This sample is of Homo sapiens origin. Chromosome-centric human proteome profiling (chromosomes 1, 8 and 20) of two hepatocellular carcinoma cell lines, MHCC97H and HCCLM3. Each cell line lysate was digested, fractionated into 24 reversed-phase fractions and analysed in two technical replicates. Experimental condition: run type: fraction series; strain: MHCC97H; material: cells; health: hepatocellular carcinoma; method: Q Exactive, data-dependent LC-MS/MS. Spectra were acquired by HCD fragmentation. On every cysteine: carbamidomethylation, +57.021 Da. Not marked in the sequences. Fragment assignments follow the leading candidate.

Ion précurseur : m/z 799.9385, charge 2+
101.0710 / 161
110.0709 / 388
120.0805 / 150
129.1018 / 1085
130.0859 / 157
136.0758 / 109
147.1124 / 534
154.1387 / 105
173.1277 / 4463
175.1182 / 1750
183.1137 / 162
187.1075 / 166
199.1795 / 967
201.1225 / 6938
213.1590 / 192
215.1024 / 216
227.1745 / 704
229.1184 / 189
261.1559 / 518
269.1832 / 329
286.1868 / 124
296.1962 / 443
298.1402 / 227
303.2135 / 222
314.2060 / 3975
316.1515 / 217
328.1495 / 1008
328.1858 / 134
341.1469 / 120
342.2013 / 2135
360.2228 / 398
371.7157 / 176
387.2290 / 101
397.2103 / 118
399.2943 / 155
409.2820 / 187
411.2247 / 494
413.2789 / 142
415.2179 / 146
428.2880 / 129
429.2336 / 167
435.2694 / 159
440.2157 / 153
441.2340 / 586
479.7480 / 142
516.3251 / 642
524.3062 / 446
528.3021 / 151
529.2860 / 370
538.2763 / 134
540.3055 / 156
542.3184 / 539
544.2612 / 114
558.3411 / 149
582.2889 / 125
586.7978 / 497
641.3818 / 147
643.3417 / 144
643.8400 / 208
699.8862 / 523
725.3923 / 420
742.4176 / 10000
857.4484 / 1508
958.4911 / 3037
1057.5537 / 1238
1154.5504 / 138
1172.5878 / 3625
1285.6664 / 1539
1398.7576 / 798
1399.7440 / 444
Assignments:
ion	m/z
a2	173.1277
y1	175.1182
b2-H2O	183.1137
int. DV-CO	187.1075
int. LL-CO	199.1795
b2	201.1225
int. VL	213.1590
int. DV	215.1024
int. LL	227.1745
int. LD	229.1184
y2-NH3	286.1868
b3-H2O	296.1962
int. DVT-H2O	298.1402
y2	303.2135
b3	314.2060
int. DVT	316.1515
int. LDV	328.1858
int. PEN	341.1469
int. LLD	342.2013
b4-H2O	409.2820
y7++	429.2336
int. PENV	440.2157
y8++	479.7480
y4	516.3251
b5-H2O	524.3062
y9++	529.2860
b5	542.3184
y10++	586.7978
b6	641.3818
y11++	643.3417
y11++ 13C	643.8400
y12++	699.8862
y6-NH3	725.3923
y6	742.4176
b8	857.4484
y8	958.4911
y9	1057.5537
y10	1172.5878
y11	1285.6664
y12	1398.7576
Rank 1: TVLLDVTDPENVKR
Conf.: very high
Error: -3.2 ppm | Matched intensity: 85% | Bond coverage: 10 of 13 | Taxon: Homo sapiens | Neutral mass: 1597.862 Da | Residues whose order the peaks leave open: T1-V2, P9-E10, N11-V12